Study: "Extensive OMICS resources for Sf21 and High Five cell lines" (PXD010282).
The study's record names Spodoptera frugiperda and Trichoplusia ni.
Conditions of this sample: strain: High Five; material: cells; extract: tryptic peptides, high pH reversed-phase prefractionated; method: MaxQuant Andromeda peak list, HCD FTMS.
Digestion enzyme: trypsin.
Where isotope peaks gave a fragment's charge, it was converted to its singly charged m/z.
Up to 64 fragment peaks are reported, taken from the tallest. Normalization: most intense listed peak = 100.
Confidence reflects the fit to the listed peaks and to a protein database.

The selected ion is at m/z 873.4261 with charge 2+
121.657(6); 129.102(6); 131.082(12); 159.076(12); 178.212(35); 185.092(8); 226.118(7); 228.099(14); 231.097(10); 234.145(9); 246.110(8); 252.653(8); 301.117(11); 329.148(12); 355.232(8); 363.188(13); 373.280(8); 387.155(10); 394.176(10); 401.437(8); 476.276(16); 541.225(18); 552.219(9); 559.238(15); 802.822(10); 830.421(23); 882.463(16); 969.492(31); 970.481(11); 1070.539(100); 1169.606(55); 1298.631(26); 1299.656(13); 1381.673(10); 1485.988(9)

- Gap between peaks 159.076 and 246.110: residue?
  A difference of 87.034 is observed; it matches serine (S), residue mass 87.032.

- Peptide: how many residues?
  Residues: 17.

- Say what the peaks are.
  234.145	y2+
363.188	y3+
476.276	y4+
882.463	y8+
969.492	y9+
1070.539	y10+
1169.606	y11+
1298.631	y12+
159.076	b2+
246.110	b3+
129.102	y1-H2O+
1381.673	y13-H2O+
228.099	b3-H2O+
329.148	b4-H2O+
559.238	b6-H2O+
131.082	a2+
231.097	TE internal

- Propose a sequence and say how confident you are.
  SASTTEVTSGFTTIESK
Match probability: 99%

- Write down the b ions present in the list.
  b2 and b3.

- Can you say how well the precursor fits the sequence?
  Calculated m/z 873.4256 implies an error of +0.5 ppm.